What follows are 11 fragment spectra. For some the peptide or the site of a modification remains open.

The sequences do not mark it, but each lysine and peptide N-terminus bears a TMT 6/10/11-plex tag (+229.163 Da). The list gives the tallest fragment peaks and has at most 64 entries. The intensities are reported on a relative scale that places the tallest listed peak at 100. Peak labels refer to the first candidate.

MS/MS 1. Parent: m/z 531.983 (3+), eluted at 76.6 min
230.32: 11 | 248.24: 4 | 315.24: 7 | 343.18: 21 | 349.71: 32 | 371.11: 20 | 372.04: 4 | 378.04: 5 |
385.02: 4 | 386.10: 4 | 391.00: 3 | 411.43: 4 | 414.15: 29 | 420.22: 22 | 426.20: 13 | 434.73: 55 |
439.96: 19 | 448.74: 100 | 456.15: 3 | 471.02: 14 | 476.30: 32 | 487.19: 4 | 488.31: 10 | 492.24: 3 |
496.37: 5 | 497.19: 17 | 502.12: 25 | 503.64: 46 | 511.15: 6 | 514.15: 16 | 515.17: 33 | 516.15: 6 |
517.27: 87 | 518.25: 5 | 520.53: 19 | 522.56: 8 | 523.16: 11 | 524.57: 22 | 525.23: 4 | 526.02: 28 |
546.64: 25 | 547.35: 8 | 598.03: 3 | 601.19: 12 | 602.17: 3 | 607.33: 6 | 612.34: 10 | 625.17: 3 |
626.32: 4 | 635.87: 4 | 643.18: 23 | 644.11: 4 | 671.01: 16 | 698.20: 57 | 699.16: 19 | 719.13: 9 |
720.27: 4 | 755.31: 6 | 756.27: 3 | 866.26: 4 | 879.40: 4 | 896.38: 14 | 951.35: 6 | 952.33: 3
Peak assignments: 343.18 is b1, 349.71 is y6²⁺, 371.11 is y3, 372.04 is y3 M+1, 378.04 is y7²⁺, 386.10 is a2, 414.15 is b2, 420.22 is b6²⁺, 448.74 is b7²⁺, 476.30 is y9²⁺, 487.19 is a3, 488.31 is b8-H2O²⁺, 497.19 is b3-H2O or b8²⁺, 502.12 is y4, 515.17 is b3, 516.15 is b3 M+1, 526.02 is prec-H2O³⁺, 546.64 is b9²⁺, 601.19 is y5, 602.17 is y5 M+1, 612.34 is b10²⁺, 625.17 is b4-H2O, 643.18 is b4, 644.11 is b4 M+1, 698.20 is y6, 699.16 is y6 M+1, 755.31 is y7, 879.40 is b7-NH3, 896.38 is b7, 951.35 is y9, 952.33 is y9 M+1
Likeliest peptide: LATQLT(-h2o)GPVMPVR
ID confidence: toss-up
Alternative assignments: LAT(-h2o)QLTGPVMPVR (long shot)
Neutral mass: 1592.927 Da

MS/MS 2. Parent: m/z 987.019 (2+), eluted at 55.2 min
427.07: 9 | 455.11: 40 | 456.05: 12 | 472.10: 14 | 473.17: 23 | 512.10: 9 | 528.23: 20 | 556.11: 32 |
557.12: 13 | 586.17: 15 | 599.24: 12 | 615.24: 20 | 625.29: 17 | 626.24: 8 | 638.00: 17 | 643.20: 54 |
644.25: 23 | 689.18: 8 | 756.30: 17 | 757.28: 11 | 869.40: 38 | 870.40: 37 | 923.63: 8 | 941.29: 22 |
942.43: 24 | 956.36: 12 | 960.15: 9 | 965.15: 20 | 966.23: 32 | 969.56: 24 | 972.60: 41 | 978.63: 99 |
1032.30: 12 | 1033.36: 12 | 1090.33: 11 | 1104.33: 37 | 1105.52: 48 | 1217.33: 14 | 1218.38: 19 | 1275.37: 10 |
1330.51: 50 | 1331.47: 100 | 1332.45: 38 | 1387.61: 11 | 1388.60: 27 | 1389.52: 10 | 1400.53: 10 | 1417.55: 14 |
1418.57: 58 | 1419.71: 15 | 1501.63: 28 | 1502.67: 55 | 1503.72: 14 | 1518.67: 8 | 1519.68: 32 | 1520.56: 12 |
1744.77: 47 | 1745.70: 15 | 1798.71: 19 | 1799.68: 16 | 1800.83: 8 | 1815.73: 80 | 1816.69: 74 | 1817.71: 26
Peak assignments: 427.07 is a2, 455.11 is b2, 456.05 is b2 M+1, 472.10 is y4, 528.23 is a3, 556.11 is b3, 557.12 is b3 M+1, 586.17 is y5, 615.24 is a4, 625.29 is b4-H2O, 643.20 is b4, 644.25 is b4 M+1, 756.30 is y7, 869.40 is b6, 941.29 is y9, 1032.30 is b7, 1104.33 is y10, 1217.33 is b9, 1330.51 is y12, 1387.61 is b11, 1400.53 is y13-NH3, 1417.55 is y13, 1501.63 is b12, 1518.67 is y14, 1798.71 is b15, 1799.68 is b15 M+1
Likeliest peptide: PQTSPEYGQGINPISR
ID confidence: near certain
Modifications: only the fixed ones
Cleavages seen: 9 of 15
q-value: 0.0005
Neutral mass: 1972.023 Da

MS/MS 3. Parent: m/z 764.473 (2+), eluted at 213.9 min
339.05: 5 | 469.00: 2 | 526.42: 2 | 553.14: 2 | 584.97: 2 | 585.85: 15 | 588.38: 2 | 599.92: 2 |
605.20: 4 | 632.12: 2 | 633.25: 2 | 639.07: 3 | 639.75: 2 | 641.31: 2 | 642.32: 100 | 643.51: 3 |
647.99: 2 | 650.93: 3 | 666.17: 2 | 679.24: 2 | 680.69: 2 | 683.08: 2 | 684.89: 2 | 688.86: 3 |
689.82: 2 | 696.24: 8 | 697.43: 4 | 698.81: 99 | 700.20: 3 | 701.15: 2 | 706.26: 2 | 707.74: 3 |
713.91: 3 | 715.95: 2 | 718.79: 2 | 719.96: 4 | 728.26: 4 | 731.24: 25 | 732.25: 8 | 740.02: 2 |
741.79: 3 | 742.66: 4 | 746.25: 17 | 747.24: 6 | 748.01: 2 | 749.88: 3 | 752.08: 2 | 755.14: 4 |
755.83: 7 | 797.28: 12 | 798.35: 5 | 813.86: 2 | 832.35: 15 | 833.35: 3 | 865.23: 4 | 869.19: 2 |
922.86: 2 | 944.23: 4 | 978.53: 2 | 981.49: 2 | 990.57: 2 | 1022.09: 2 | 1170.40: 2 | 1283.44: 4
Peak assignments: 632.12 is b4, 696.24 is y6, 697.43 is y6 M+1, 731.24 is b5, 732.25 is b5 M+1, 797.28 is y7, 798.35 is y7 M+1, 832.35 is b6, 833.35 is b6 M+1, 1170.40 is b9, 1283.44 is b10
Likeliest peptide: GMTLVTPLQLLL
ID confidence: likely
Neutral mass: 1526.931 Da

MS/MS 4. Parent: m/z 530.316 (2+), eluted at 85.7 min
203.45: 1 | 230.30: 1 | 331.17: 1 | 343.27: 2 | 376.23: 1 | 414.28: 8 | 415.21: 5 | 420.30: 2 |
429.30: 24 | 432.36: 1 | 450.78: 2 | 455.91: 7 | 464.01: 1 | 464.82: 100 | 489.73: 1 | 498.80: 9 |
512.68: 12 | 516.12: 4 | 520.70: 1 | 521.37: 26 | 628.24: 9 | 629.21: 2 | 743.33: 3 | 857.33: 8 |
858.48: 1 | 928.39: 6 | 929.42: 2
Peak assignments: 414.28 is b2, 516.12 is y5-NH3, 521.37 is prec-H2O²⁺, 628.24 is b4 or y6-H2O, 743.33 is b5, 857.33 is b6, 858.48 is b6 M+1, 928.39 is b7, 929.42 is b7 M+1
Likeliest peptide: IALTDNAL
ID confidence: near certain
Modifications: only the fixed ones
Cleavages seen: 4 of 7
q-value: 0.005
Neutral mass: 1058.617 Da

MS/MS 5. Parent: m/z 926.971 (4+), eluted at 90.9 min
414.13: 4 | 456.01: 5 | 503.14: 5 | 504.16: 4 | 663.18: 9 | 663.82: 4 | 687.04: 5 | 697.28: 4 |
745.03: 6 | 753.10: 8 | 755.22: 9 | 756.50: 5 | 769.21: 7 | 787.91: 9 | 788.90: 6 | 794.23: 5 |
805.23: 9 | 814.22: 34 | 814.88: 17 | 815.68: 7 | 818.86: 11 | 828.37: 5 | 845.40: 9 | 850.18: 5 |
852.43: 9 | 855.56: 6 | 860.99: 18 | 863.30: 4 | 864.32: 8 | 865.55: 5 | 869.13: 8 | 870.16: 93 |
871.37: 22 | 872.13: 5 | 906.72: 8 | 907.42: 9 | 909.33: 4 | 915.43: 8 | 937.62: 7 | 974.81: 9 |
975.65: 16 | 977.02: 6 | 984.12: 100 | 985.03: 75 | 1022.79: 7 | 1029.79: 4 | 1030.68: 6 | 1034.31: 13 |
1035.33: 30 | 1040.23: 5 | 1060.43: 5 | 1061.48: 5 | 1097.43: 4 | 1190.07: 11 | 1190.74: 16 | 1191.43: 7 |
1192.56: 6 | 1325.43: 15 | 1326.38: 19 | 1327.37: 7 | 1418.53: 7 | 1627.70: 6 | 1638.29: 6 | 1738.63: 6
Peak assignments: 503.14 is y4, 663.18 is b10²⁺, 755.22 is b5, 814.22 is y15²⁺, 818.86 is b13²⁺, 845.40 is y7, 852.43 is b6-H2O, 863.30 is y16²⁺, 870.16 is b6, 907.42 is y17²⁺, 974.81 is y19-H2O²⁺, 984.12 is y19²⁺, 1034.31 is y20²⁺, 1060.43 is y9, 1190.07 is y23²⁺, 1325.43 is b10
Likeliest peptide: GLQNIDPENDPDVTPGSVPTGPTINTTIQDVNR with an M+1 precursor
ID confidence: likely
Alternative assignments: GLQN(deam)IDPENDPDVTPGSVPTGPTINTTIQDVNR (long shot)
Neutral mass: 3703.855 Da (M+1 peak)

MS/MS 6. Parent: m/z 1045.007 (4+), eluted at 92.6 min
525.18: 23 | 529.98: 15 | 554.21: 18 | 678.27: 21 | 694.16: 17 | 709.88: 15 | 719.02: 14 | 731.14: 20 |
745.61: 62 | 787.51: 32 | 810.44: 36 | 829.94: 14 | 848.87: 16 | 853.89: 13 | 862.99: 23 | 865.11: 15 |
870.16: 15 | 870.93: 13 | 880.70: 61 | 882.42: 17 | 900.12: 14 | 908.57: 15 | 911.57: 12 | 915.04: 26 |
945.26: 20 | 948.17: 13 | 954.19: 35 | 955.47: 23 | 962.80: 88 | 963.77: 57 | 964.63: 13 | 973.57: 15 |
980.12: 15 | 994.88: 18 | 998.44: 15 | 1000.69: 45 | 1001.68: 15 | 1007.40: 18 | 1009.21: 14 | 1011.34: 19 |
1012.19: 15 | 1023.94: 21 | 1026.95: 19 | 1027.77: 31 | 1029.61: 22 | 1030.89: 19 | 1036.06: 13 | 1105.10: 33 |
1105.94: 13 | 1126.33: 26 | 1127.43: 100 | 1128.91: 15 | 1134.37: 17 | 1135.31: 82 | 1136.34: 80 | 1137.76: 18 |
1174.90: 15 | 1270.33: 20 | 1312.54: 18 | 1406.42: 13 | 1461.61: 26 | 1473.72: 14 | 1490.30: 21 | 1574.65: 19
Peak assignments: 745.61 is y12²⁺, 998.44 is y18²⁺, 1105.10 is y20²⁺, 1270.33 is y23²⁺
Likeliest peptide: NDGSIMNSTNTSSVSGWVNAPPAAVPANTGWGDSNNK with an M+1 precursor
ID confidence: toss-up
Neutral mass: 4175.999 Da (M+1 peak)

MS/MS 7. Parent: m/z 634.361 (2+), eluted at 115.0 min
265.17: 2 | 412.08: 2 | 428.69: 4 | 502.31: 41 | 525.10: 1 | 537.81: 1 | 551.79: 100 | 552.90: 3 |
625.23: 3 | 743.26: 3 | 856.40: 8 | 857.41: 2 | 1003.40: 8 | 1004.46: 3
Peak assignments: 265.17 is y2, 412.08 is y3, 625.23 is prec-H2O²⁺, 743.26 is b5, 856.40 is b6, 857.41 is b6 M+1, 1003.40 is b7, 1004.46 is b7 M+1
Likeliest peptide: TTPDVIFVF
ID confidence: very likely
Modifications: only the fixed ones
Cleavages seen: 3 of 8
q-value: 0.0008
Neutral mass: 1266.707 Da

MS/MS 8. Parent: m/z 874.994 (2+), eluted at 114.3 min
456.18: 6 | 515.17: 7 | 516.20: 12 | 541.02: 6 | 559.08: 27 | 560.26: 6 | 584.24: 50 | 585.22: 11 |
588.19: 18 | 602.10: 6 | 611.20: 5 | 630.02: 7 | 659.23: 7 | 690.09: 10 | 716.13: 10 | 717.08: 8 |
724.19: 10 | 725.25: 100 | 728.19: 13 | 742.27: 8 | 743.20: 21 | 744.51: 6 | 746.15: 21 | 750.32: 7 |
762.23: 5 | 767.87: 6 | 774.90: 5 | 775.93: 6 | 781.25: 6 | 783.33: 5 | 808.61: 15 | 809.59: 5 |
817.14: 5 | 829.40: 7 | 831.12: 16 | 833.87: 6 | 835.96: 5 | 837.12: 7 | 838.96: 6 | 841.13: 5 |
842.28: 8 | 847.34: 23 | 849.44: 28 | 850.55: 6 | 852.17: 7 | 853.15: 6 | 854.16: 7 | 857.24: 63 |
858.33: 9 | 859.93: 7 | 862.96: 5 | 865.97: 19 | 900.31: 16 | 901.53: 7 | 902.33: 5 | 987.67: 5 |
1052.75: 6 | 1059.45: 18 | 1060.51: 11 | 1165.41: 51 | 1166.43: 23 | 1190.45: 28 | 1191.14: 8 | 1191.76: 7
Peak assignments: 456.18 is b2, 541.02 is y5-H2O, 559.08 is y5, 560.26 is y5 M+1, 584.24 is b3, 585.22 is b3 M+1, 690.09 is y6, 750.32 is a5, 849.44 is b6, 850.55 is b6 M+1, 865.97 is prec-H2O²⁺, 900.31 is y8, 1059.45 is b8, 1060.51 is b8 M+1, 1165.41 is y11, 1166.43 is y11 M+1, 1190.45 is b9
Likeliest peptide: LLQPPAPIMPLDTN
ID confidence: long shot
Neutral mass: 1747.973 Da

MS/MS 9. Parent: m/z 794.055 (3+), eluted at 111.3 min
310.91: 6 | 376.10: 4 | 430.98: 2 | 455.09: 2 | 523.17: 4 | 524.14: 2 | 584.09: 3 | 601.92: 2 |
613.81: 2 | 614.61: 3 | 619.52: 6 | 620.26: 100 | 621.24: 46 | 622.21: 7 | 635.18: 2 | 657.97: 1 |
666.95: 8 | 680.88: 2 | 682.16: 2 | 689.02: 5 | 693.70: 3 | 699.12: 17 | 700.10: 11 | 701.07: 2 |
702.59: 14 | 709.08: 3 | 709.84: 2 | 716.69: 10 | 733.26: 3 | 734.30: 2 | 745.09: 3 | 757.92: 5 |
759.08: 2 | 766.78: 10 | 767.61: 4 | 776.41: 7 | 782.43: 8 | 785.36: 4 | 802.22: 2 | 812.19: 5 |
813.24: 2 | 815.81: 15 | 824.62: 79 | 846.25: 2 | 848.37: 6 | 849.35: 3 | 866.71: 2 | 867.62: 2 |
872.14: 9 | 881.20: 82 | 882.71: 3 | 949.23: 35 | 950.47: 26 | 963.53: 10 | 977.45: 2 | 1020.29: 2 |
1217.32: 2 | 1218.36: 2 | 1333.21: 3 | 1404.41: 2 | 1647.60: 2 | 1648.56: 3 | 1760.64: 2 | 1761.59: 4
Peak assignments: 376.10 is y1, 523.17 is y2, 524.14 is y2 M+1, 620.26 is y3, 621.24 is y3 M+1, 666.95 is b9²⁺, 702.59 is b10²⁺, 716.69 is y11²⁺, 733.26 is y4, 757.92 is b11-H2O²⁺, 766.78 is b11²⁺, 802.22 is b4, 815.81 is b12-H2O²⁺ or b12-NH3²⁺, 824.62 is b12²⁺, 848.37 is y5, 849.35 is y5 M+1, 872.14 is b13-H2O²⁺ or b13-NH3²⁺, 881.20 is b13²⁺, 949.23 is b5, 977.45 is y6, 1217.32 is b8, 1647.60 is b12, 1760.64 is b13
Likeliest peptide: TLY(ph)DFPGNDAEDLPFK
ID confidence: near certain
Modifications: phosphorylation on Y3
Cleavages seen: 10 of 15
Neutral mass: 2379.143 Da

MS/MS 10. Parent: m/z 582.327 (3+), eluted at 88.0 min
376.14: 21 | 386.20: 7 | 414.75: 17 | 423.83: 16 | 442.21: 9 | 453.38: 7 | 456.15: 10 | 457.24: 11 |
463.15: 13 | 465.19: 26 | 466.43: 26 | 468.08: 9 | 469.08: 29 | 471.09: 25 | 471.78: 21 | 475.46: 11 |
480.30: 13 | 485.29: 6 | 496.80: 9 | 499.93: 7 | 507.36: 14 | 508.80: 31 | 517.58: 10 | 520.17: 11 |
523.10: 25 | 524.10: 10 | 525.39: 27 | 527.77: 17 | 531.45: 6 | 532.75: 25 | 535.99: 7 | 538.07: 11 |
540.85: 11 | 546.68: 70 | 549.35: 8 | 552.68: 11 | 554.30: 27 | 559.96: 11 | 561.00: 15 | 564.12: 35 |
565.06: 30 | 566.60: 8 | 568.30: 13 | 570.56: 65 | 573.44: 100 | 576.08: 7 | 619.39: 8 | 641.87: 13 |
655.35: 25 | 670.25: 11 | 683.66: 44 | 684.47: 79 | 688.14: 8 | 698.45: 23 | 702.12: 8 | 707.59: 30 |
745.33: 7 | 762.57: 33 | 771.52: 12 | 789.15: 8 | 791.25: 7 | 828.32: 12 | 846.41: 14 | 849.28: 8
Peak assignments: 573.44 is y5, 688.14 is y6, 707.59 is b11²⁺, 762.57 is b12-H2O²⁺, 771.52 is b5 or b12²⁺
Likeliest peptide: IITITGTQDQIQNA
ID confidence: toss-up
Neutral mass: 1743.959 Da

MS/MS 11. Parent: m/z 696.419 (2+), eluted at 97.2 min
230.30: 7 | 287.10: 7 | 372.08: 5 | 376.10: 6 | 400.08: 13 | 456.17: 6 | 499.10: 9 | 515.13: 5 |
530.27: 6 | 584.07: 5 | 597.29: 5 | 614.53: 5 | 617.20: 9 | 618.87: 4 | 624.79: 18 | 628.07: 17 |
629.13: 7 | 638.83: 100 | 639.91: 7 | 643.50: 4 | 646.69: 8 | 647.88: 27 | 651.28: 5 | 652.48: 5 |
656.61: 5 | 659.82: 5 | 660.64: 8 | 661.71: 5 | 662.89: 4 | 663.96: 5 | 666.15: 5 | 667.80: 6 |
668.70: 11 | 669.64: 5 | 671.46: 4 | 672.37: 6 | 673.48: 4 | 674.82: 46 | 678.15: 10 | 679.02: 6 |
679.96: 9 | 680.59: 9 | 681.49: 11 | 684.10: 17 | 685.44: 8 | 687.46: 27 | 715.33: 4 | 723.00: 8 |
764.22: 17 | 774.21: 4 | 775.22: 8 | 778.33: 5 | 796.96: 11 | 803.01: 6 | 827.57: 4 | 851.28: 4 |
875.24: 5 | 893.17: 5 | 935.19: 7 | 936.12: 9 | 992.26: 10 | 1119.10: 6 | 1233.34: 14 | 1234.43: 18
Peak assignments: 287.10 is b1, 372.08 is a2, 400.08 is b2, 456.17 is y2-NH3, 499.10 is b3, 530.27 is y3, 617.20 is y4, 628.07 is b4, 629.13 is b4 M+1, 638.83 is b8²⁺, 687.46 is prec-H2O²⁺, 764.22 is y5, 775.22 is b5, 875.24 is y6-H2O, 992.26 is y7
Likeliest peptide: GIVEFSGKP
ID confidence: near certain
Modifications: only the fixed ones
Cleavages seen: 7 of 8
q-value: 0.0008
Neutral mass: 1390.823 Da

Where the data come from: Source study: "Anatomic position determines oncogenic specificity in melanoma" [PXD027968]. Material from Homo sapiens was analysed. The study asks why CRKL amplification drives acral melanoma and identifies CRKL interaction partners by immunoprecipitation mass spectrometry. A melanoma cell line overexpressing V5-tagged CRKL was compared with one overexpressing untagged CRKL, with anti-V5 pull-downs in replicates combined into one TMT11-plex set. Conditions of this sample: strain: WM3918; material: melanoma cells; genotype: CRKL overexpression; extract: anti-V5 immunoprecipitation; multiplexed groups: V5-tagged CRKL bait (6 replicates) and untagged CRKL control (5 replicates). enzyme=trypsin. Measured on Orbitrap Fusion Lumos (CID). MS2 resolution: low (0.5 m/z tolerance).